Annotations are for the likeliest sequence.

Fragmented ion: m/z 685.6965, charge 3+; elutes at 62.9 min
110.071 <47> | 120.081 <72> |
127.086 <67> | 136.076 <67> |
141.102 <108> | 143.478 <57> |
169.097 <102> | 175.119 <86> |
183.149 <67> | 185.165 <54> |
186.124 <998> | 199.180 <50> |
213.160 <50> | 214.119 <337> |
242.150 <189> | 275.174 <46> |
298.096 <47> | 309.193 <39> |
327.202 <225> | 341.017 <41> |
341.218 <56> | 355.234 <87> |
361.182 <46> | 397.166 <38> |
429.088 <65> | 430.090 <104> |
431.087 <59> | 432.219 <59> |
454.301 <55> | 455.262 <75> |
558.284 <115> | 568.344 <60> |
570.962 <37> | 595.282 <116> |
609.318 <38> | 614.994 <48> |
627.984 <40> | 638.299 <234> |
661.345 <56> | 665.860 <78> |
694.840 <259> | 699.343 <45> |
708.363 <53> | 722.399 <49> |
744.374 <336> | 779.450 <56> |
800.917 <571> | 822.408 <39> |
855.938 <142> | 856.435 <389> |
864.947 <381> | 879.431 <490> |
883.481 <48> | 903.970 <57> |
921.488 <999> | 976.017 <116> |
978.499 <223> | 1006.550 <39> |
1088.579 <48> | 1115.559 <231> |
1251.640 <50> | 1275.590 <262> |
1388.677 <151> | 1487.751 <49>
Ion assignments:
| m/z | ion |
|---|---|
| 175.119 | y1 |
| 361.182 | y3 |
| 432.219 | y4 |
| 595.282 | y5 |
| 708.363 | y6 |
| 822.408 | y7 |
| 879.431 | y8 |
| 978.499 | y9 |
| 1115.559 | y10 |
| 558.284 | y10(2+) |
| 1275.590 | y11 |
| 638.299 | y11(2+) |
| 1388.677 | y12 |
| 694.840 | y12(2+) |
| 1487.751 | y13 |
| 744.374 | y13(2+) |
| 800.917 | y14(2+) |
| 864.947 | y15(2+) |
| 921.488 | y16(2+) |
| 214.119 | b2 |
| 327.202 | b3 |
| 455.262 | b4 |
| 568.344 | b5 |
| 855.938 | y15-18(2+) |
| 856.435 | y15-17(2+) |
| 309.193 | b3-18 |
| 722.399 | b13-17(2+) |
| 186.124 | a2 |
| 185.165 | internal VL-28 |
| 213.160 | internal VL |
| 242.150 | internal LQ |
| 298.096 | internal C[Carbamidomethyl]H |
| 341.218 | internal VLQ |
| 355.234 | internal LQL |
| 397.166 | internal C[Carbamidomethyl]HV |
| 454.301 | internal VLQL |
| 110.071 | immonium H |
| 136.076 | immonium Y |
Assignment: NVLQLVIC[Carbamidomethyl]HVGNLYAGER
Chance of being right: 75%
Alternatives: another sequence or form [25%]
Measured neutral mass: 2054.068 Da

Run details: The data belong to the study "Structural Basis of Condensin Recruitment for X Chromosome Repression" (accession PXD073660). The sample was obtained from Caenorhabditis elegans. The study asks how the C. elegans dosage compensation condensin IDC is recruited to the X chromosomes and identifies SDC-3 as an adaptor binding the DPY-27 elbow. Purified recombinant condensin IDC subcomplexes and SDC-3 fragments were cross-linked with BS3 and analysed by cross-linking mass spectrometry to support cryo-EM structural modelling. Conditions of this sample: treatment: BS3 cross-linking; dose: 0.5 mM BS3; extract: in-gel trypsin digest of cross-linked bands. The enzyme used for digestion was trypsin. Analysis was carried out on Orbitrap Ascend.